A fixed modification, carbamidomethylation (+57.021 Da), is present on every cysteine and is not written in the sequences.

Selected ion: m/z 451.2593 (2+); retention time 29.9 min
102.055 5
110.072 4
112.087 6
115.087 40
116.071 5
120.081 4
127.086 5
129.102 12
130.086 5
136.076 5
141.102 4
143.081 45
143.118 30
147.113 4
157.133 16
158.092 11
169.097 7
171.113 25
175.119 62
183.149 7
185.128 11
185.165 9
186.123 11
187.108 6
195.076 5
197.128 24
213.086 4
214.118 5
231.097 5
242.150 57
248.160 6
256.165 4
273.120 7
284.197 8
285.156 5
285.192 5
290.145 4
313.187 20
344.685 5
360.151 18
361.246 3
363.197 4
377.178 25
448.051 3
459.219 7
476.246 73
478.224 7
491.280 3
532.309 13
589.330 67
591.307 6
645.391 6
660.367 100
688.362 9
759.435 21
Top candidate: AAVAIVSDR (prob. 99%)
PTMs: none
Monoisotopic mass: 900.5029 Da
Cleavages seen: 7 of 8
Neutral mass: 900.504 Da
Peptide ends: one end was not made by the enzyme
Order taken from the database: none
Explained peaks:
175.119 y(1)
290.145 y(2)
377.178 y(3)
476.246 y(4)
589.330 y(5)
660.367 y(6)
759.435 y(7)
143.081 b(2)
242.150 b(3)
313.187 b(4)
158.092 y(1)-17
273.120 y(2)-17
360.151 y(3)-17
459.219 y(4)-17
115.087 a(2)
285.192 a(4)
143.118 internal AV-28
157.133 internal AI-28
169.097 internal VS-18
171.113 internal AV
185.128 internal AI
187.108 internal VS
284.197 internal VAI
112.087 imm R-17

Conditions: The sample under study is from Synechococcus elongatus PCC 7942 = FACHB-805. Recorded for this sample: strain: PCC 7942; material: isolated thylakoid membranes; genotype: wild type; medium: BG11; treatment: growth light (40 µmol photons m-2 s-1); time: 14 days. Enzymatic digestion was performed using trypsin. Recorded on Q Exactive.